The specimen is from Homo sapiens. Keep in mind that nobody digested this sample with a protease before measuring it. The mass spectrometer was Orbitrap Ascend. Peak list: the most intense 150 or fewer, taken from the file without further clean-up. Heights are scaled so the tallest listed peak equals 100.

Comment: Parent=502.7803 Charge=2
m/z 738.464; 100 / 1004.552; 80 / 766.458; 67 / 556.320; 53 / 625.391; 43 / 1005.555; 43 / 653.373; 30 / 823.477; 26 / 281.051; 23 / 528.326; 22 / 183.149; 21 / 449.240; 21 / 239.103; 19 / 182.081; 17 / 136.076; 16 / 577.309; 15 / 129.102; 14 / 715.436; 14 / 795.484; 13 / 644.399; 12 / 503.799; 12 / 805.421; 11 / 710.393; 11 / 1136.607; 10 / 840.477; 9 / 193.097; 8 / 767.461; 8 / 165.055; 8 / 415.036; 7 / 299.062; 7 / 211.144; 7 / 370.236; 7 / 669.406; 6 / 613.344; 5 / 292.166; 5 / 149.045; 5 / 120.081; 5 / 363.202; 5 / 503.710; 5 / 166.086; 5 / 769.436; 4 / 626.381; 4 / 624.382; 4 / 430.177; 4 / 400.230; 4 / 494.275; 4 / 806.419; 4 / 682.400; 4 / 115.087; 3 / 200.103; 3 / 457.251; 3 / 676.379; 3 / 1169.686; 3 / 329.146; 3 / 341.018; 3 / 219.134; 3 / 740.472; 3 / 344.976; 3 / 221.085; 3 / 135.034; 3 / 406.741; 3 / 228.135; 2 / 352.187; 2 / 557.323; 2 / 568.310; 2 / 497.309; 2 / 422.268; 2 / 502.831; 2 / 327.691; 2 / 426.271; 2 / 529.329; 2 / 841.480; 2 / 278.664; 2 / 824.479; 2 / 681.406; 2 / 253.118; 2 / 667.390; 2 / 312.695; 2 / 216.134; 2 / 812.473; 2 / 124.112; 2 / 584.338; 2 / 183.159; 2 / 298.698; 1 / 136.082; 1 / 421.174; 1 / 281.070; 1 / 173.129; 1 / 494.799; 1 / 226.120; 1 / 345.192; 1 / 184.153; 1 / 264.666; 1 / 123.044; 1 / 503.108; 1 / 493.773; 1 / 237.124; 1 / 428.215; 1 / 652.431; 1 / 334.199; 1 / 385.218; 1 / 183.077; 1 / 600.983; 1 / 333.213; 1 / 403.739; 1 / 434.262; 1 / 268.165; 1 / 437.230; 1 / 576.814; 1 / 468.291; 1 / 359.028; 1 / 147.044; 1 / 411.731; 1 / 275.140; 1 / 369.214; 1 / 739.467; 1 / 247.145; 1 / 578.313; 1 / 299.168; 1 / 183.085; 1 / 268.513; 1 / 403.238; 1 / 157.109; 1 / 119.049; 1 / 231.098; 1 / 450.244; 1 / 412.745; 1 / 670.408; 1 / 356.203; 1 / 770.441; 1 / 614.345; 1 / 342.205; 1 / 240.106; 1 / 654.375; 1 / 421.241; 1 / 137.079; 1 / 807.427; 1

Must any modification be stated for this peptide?
No modifications to list.

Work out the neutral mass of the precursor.
Mass (neutral) 1003.546 Da, computed as (m/z − 1.00728) × 2.

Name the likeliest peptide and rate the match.
RKDGVPIGY
Confidence: confident, 99%

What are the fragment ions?
136.076 is immonium Y; 137.079 is immonium Y iso1; 182.081 is y1; 183.085 is y1 iso1; 239.103 is y2; 240.106 is y2 iso1; 268.165 is internal PIG; 278.664 is b5 2+; 352.187 is y3; 400.230 is b3; 403.238 is b8-H2O 2+; 449.240 is y4; 450.244 is y4 iso1; 457.251 is b4; 493.773 is precursor-H2O 2+; 528.326 is a5; 529.329 is a5 iso1; 556.320 is b5; 557.323 is b5 iso1; 653.373 is b6; 654.375 is b6 iso1; 738.464 is a7; 739.467 is a7 iso1; 766.458 is b7; 767.461 is b7 iso1; 795.484 is a8; 823.477 is b8; 824.479 is b8 iso1; 1004.552 is precursor; 1005.555 is precursor iso1

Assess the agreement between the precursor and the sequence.
The expected m/z is 502.7798, making the error +1.0 ppm.

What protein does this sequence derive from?
Peptidyl-prolyl cis-trans isomerase H (PPIH, O43447), residues 52 to 60.

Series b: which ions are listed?
b3, b4, b5, b6, b7 and b8.